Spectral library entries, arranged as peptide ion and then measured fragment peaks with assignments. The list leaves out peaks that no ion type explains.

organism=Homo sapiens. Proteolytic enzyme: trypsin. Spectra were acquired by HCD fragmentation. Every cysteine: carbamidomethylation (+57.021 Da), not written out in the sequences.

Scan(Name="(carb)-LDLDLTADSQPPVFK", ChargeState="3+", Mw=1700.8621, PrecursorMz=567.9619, productMz=[120.0807, 129.1022, 157.0968, 201.1231, 215.1399, 216.0986, 229.1180, 272.1230, 294.1813, 344.1442, 357.2134, 385.2059, 490.3026, 500.2355, 587.3555, 917.4769, 988.4949, 1089.5498], height=[5, 55, 44, 18, 5, 5, 26, 18, 26, 19, 5, 4, 4, 8, 100, 14, 15, 5], assignment=["imm F", "a1", "b1", "internal DL-28", "internal LT", "internal SQ", "internal DL", "b2", "y2", "internal DLD", "a3", "b3", "y4", "b4", "y5", "y8", "y9", "y10"])
Estimated probability: 99%